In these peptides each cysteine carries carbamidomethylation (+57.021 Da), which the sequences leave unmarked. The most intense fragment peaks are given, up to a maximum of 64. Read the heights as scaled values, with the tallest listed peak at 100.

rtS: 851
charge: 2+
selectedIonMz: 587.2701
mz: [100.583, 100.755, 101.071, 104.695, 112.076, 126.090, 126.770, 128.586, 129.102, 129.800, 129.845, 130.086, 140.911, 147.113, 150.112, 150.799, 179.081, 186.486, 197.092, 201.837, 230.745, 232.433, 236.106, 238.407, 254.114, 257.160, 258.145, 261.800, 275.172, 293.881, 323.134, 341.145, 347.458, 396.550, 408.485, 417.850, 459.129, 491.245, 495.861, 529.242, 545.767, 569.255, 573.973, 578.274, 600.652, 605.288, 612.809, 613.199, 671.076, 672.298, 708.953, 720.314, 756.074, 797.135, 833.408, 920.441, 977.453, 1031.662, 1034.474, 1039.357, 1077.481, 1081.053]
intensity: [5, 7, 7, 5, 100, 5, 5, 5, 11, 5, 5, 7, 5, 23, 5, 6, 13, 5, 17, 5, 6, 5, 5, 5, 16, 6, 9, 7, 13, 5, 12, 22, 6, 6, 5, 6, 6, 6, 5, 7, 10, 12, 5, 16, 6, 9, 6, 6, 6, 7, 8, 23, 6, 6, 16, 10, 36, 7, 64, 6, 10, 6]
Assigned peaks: y1 +K 147.113 | y2 +Q 275.172 | y4 +SE 491.245 | y5 +N 605.288 | y6 +D 720.314 | y9 +GSL 977.453 | y10 +G 1034.474 | b2 +(+42.01)-PG 197.092 | b3 +G 254.114 | b4 +S 341.145 | b6 +LD 569.255 | y1-H2O 129.102 | y1-NH3 130.086 | y2-H2O 257.160 | y2-NH3 258.145 | b2-H2O 179.081 | b4-H2O 323.134 | a1 112.076 | immonium Q 101.071
Plausible peptides: {"(+42.01)-PGGSLDNSEQK": "99%"}
Formula: C47H76N14O21 | Precursor error: -4.5 ppm | Explained intensity: 59% | From protein: Mitochondrial import inner membrane translocase subunit Tim13 (TIMM13, Q9Y5L4)

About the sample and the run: Material from Homo sapiens was analysed. The digest was prepared with trypsin. The technique used to fragment the peptides was HCD.